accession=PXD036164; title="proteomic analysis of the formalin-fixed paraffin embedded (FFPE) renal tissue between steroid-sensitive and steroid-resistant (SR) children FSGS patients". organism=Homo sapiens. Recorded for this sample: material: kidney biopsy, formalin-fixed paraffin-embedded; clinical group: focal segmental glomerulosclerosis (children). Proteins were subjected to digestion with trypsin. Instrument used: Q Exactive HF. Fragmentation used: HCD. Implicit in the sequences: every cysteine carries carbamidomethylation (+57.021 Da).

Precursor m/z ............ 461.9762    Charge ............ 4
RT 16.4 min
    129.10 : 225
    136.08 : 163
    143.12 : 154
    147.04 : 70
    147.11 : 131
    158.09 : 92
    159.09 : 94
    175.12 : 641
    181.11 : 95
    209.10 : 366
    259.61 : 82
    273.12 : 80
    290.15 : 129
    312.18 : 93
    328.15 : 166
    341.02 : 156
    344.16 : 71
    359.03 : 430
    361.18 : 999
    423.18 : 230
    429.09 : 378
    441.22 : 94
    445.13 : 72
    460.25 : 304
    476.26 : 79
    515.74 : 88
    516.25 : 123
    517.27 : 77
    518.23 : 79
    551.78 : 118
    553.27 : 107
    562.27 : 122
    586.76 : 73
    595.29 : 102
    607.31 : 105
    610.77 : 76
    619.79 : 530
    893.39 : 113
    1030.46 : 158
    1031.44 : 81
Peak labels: {"imm(Y)": 136.08, "y1-NH3": 158.09, "y1": 175.12, "a2": 181.11, "b2": 209.10, "b5^2+": 259.61, "y2-NH3": 273.12, "y2": 290.15, "b3-H2O": 328.15, "y3-NH3": 344.16, "y3": 361.18, "y4": 460.25, "b10-H2O^2+": 553.27, "b10^2+": 562.27, "y5": 607.31, "b11-H2O^2+": 610.77, "b11^2+": 619.79}
ID: HAHGDQYK(+14.02)ATDFVADR
Est. probability: 75%
Neutral mass: 1843.876 Da